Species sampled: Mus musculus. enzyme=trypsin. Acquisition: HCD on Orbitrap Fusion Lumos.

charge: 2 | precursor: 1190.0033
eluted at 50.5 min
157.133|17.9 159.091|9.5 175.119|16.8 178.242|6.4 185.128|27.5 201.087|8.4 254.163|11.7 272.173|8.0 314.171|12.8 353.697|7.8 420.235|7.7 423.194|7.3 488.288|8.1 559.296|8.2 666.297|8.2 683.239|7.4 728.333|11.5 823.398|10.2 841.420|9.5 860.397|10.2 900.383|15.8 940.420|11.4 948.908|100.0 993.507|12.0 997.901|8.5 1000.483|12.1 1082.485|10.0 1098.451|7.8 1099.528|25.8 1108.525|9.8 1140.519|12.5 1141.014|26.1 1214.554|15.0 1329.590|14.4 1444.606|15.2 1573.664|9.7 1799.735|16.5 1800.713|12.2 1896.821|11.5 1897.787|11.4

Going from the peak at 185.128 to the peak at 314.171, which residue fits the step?
Measured gap 129.043 versus residue mass 129.043: a match to glutamate (E).

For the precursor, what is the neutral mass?
First m/z − 1.00728, then × 2: 2377.992 Da.

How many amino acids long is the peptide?
It contains 21 residues.

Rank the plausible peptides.
ALEAPPEEDDDVS(+79.97)ANEELAER
Confidence: 99%

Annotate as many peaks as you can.
157.133 = a2, 175.119 = y1, 185.128 = b2, 201.087 = int(EA), 314.171 = b3, 488.288 = y4, 860.397 = y7, 900.383 = y16-H3PO4²⁺, 948.908 = y17-H3PO4²⁺, 997.901 = y17²⁺, 1000.483 = y9-H3PO4, 1098.451 = y9, 1099.528 = y10-H3PO4, 1141.014 = parent-H3PO4²⁺, 1214.554 = y11-H3PO4, 1329.590 = y12-H3PO4, 1444.606 = y13-H3PO4, 1573.664 = y14-H3PO4, 1799.735 = y16-H3PO4, 1800.713 = y15, 1896.821 = y17-H3PO4